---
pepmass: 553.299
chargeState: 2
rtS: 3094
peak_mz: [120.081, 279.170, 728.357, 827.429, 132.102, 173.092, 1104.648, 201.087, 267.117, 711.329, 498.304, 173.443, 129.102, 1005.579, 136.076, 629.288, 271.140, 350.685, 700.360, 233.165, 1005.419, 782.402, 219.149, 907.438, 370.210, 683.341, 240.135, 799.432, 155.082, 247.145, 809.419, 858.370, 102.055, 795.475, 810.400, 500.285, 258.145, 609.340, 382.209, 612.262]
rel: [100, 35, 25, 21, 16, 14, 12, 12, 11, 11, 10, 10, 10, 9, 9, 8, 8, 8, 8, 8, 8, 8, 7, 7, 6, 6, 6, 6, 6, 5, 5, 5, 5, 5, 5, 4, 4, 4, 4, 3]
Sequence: AEEKNGVVFI
Probability correct: 99%
Mods: none
Matched intensity: 68%
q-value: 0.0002
Taxon: Homo sapiens
Order not fixed by the main ion series: A1-E2, E3-G6
Fragment matches: {"102.055": "imm. E", "120.081": "imm. F", "132.102": "y1", "173.092": "a2", "201.087": "b2", "219.149": "internal VF-CO", "240.135": "internal EK-H2O", "247.145": "internal VF", "258.145": "internal EK", "271.140": "internal NGV", "279.170": "y2", "370.210": "internal NGVV", "612.262": "b6-NH3", "629.288": "b6", "700.360": "a7", "711.329": "b7-NH3", "728.357": "b7", "799.432": "a8", "809.419": "b8-H2O", "810.400": "b8-NH3", "827.429": "b8"}

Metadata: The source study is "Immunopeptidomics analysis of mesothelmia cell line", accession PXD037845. The sample was taken from Homo sapiens. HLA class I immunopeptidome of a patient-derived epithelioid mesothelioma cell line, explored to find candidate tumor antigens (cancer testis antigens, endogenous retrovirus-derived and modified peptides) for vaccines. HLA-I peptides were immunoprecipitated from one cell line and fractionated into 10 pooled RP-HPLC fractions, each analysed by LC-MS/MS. There was no protease digestion in this experiment. The data come from Orbitrap Fusion.